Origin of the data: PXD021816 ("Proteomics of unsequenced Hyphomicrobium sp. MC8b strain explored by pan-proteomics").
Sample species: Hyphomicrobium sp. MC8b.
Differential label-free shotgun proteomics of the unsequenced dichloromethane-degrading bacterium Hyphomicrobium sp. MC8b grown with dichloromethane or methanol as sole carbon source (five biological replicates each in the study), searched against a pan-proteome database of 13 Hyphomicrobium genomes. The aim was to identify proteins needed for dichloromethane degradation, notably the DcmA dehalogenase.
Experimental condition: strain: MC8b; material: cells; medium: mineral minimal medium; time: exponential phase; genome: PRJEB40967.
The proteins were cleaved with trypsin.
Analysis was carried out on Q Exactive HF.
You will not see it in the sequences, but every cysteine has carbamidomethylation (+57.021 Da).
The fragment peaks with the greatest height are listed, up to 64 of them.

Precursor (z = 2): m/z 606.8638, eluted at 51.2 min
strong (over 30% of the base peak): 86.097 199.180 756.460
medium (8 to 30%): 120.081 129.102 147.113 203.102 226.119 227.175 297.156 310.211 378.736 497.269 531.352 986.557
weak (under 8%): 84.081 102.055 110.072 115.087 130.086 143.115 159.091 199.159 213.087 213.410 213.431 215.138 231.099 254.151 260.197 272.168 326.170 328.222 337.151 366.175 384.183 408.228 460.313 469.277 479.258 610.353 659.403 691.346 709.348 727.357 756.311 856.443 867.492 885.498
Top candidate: ILTEPQASLIK (0.99)
Elemental formula: C55H97N13O17
Theoretical neutral mass: 1211.7125 Da
Mass error: +0.4 ppm
Intensity explained: 86%
Backbone bonds with an ion: 8 of 10
Source protein: ATP-dependent protease ATPase subunit HslU (hslU, N0BBN8)
Residues: 336-346
Neutral mass: 1211.713 Da
Stretches of unproven order: S8-L9
Assigned peaks: immonium K-NH3 84.081, immonium L/I 86.097, immonium E 102.055, y1-H2O 129.102, y1-NH3 130.086, y1 147.113, a2 199.180, int TE-CO 203.102, int TE-H2O 213.087, int LT 215.138, int PQ 226.119, b2 227.175, int TE 231.099, y2 260.197, int PQA 297.156, b3-H2O 310.211, b3 328.222, y7^2 378.736, y4 460.313, int PQASL 497.269, y5 531.352, int PQASLI 610.353, y6 659.403, y7 756.460, y8-H2O 867.492, y8 885.498, y9 986.557